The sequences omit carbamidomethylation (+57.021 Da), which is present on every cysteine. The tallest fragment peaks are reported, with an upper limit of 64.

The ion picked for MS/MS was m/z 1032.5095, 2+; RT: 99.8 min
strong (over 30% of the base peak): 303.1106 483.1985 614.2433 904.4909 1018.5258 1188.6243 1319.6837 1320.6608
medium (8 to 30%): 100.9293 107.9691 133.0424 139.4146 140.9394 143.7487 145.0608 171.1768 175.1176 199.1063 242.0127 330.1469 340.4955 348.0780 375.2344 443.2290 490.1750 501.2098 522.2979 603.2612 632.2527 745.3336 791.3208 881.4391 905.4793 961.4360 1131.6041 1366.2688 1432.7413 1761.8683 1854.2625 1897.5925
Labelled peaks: 175.1176 y1 +R, 375.2344 y3 +TV, 522.2979 y4 +F, 904.4909 y8, 1018.5258 y9 +N, 1131.6041 y10 +L, 1188.6243 y11 +G, 1319.6837 y12 +M, 1432.7413 y13 +L, 1761.8683 y16 +PTM, 881.4391 y16(2+), 303.1106 b2 +[Carbamyl]-VC, 501.2098 b4 +PT, 632.2527 b5 +M, 745.3336 b6 +L, 483.1985 b4-18, 614.2433 b5-18, 199.1063 int(PT), 330.1469 int(PTM), 443.2290 int(PTML), 490.1750 int(CPTM), 133.0424 imm C(cam)
Possible sequences:
  [Carbamyl]-VCPTMLMGLNPGEVFTVR - good
Mods: carbamylation on the N-terminus
Formula: C89H146N24O26S3
Calculated monoisotopic mass: 2063.0002 Da
Precursor mass error: +2.0 ppm
Share of listed intensity explained: 75%
Cleavages seen: 11 of 17
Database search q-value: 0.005
From protein: carbonic anhydrase (AXG93_1865s1160, A0A176WG83)
Species: Marchantia polymorpha
Order taken from the database: V1-C2, P3-T4, P11-V14, T16-V17

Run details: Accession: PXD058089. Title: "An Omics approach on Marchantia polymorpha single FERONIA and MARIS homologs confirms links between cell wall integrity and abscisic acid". The sample analysed here came from Marchantia polymorpha. Conditions of this sample: run type: fraction series; material: thallus with rhizoids; pooled conditions: Tak-1, Tak-2, Mpfer-1, Mpmri-1; extract: strong cation exchange fractionation; fraction: SCX fraction 6. Enzyme: trypsin. Instrument: Q Exactive Plus (fragmentation by HCD).